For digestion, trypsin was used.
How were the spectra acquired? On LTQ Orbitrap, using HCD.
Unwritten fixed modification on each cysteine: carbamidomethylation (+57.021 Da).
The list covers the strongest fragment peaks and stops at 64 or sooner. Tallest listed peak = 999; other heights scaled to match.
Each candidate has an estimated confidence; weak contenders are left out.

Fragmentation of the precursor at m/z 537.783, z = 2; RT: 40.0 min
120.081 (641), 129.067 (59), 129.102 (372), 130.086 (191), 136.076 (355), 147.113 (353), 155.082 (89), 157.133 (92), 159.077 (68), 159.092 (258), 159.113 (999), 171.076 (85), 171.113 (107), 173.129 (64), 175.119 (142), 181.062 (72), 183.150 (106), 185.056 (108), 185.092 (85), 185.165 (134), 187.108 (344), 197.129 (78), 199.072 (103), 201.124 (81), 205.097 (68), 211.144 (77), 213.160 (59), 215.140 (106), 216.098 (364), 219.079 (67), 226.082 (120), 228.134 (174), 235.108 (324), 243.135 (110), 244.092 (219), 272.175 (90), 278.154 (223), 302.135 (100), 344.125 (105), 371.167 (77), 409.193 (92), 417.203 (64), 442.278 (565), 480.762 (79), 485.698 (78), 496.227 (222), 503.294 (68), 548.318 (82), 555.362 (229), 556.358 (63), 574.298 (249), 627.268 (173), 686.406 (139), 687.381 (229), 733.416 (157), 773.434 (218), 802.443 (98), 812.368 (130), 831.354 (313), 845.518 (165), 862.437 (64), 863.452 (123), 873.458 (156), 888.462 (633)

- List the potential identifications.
  SVDSMIPIGR - very high, 99%

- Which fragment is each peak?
  159.113 a(2), 175.119 y(1), 187.108 b(2), 302.135 b(3), 442.278 y(4), 555.362 y(5), 686.406 y(6), 773.434 y(7), 888.462 y(8)

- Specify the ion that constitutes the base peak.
  Peak m/z 159.113 -> a(2): the first 2 residues (SV), charge 1+, minus CO.